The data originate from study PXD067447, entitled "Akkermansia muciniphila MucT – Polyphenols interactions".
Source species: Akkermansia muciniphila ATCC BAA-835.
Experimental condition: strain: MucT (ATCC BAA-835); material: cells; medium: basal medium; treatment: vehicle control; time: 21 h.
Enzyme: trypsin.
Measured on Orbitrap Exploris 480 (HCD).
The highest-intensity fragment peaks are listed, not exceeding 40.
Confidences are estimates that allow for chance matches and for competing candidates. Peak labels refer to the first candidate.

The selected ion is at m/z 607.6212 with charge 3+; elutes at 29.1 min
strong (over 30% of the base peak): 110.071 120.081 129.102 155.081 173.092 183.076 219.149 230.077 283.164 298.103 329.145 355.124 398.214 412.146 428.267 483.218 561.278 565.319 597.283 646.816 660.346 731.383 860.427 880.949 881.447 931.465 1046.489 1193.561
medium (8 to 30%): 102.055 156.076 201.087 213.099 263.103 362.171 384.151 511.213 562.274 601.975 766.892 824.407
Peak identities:
156.076: y1 +H
213.099: y2 +G
398.214: y4 +GK
561.278: y5 +Y
660.346: y6 +V
731.383: y7 +A
860.427: y8 +E
931.465: y9 +A
1046.489: y10 +D
1193.561: y11 +F
597.283: y11 2+
646.816: y12 2+ +V
201.087: b2 +EA
183.076: b2-H2O
298.103: b3-H2O
355.124: b4-H2O
412.146: b5-H2O
511.213: b6-H2O
102.055: a1
173.092: a2
230.077: DGG internal
263.103: FD internal
329.145: DGGV internal
362.171: VFD internal
110.071: imm. H
120.081: imm. F
Best candidate: EADGGVVFDAEAVYGKGH [0.99]
Mass error: +2.2 ppm; Explained intensity: 73%; Cleavages seen: 12 of 17; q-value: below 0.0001; Protein match: Phosphoribosyl-AMP cyclohydrolase (hisI, B2UPH1); Precursor neutral mass: 1819.842 Da; Residues the ladder does not order: E1-A2, D3-V6, G15-K16